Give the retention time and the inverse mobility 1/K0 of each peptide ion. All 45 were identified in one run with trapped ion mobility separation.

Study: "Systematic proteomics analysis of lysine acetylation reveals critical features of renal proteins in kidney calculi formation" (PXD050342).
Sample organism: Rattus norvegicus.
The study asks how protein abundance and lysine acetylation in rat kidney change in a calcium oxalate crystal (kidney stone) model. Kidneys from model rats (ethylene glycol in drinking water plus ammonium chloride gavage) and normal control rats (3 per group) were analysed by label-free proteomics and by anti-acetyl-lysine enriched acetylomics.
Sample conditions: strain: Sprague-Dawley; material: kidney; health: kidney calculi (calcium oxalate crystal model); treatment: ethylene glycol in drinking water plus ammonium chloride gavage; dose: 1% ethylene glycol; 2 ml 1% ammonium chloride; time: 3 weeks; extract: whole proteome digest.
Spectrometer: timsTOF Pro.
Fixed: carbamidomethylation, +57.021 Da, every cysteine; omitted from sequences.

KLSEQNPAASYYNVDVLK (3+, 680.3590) RT 48.7 min; 1/K0 = 0.955
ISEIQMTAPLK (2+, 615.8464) RT 46.0 min; 1/K0 = 0.932
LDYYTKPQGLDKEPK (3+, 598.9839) RT 22.9 min; 1/K0 = 0.869
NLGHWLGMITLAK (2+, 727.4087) RT 74.2 min; 1/K0 = 1.041
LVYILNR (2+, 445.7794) RT 42.6 min; 1/K0 = 0.820
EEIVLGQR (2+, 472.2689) RT 22.2 min; 1/K0 = 0.847
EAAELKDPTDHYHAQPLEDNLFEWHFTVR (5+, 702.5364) RT 69.4 min; 1/K0 = 0.999
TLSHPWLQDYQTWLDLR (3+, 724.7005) RT 79.0 min; 1/K0 = 0.936
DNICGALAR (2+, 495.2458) RT 23.6 min; 1/K0 = 0.846
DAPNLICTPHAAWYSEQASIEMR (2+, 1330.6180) RT 66.4 min; 1/K0 = 1.344
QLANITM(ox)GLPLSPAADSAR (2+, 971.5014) RT 55.3 min; 1/K0 = 1.180
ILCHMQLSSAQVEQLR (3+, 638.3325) RT 45.0 min; 1/K0 = 0.959
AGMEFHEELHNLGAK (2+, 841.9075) RT 33.5 min; 1/K0 = 1.127
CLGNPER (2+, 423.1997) RT 8.5 min; 1/K0 = 0.799
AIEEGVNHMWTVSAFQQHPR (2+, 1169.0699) RT 50.0 min; 1/K0 = 1.299
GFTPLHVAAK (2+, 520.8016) RT 26.9 min; 1/K0 = 0.887
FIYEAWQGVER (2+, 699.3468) RT 56.7 min; 1/K0 = 0.990
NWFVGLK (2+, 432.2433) RT 57.6 min; 1/K0 = 0.797
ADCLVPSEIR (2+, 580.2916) RT 38.2 min; 1/K0 = 0.948
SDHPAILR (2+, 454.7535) RT 12.6 min; 1/K0 = 0.831
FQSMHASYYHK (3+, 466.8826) RT 11.8 min; 1/K0 = 0.783
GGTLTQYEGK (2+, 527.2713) RT 14.6 min; 1/K0 = 0.876
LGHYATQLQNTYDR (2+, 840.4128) RT 24.5 min; 1/K0 = 1.099
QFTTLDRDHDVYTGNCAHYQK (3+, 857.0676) RT 22.7 min; 1/K0 = 1.096
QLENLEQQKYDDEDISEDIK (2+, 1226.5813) RT 42.5 min; 1/K0 = 1.296
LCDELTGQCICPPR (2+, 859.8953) RT 42.0 min; 1/K0 = 1.093
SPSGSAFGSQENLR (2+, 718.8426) RT 22.2 min; 1/K0 = 1.015
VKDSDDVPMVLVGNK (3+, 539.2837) RT 42.3 min; 1/K0 = 0.768
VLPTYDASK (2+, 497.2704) RT 20.1 min; 1/K0 = 0.850
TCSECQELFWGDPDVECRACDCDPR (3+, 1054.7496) RT 54.5 min; 1/K0 = 1.056
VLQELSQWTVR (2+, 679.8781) RT 58.1 min; 1/K0 = 0.988
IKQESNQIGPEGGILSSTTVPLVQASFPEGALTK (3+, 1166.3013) RT 78.5 min; 1/K0 = 1.179
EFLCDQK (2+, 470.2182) RT 17.4 min; 1/K0 = 0.851
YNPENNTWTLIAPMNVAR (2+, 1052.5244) RT 76.7 min; 1/K0 = 1.194
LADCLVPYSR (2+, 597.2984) RT 41.8 min; 1/K0 = 0.922
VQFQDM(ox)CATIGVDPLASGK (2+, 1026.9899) RT 58.3 min; 1/K0 = 1.194
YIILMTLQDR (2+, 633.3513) RT 69.2 min; 1/K0 = 0.957
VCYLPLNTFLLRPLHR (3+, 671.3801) RT 77.8 min; 1/K0 = 0.972
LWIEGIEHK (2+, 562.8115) RT 42.3 min; 1/K0 = 0.927
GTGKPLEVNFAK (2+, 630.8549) RT 27.1 min; 1/K0 = 0.994
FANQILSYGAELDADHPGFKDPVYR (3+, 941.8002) RT 66.9 min; 1/K0 = 1.082
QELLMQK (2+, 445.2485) RT 21.4 min; 1/K0 = 0.821
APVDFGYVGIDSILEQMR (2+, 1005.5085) RT 82.4 min; 1/K0 = 1.179
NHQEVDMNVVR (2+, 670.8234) RT 18.5 min; 1/K0 = 0.986
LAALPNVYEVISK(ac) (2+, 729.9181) RT 79.8 min; 1/K0 = 1.043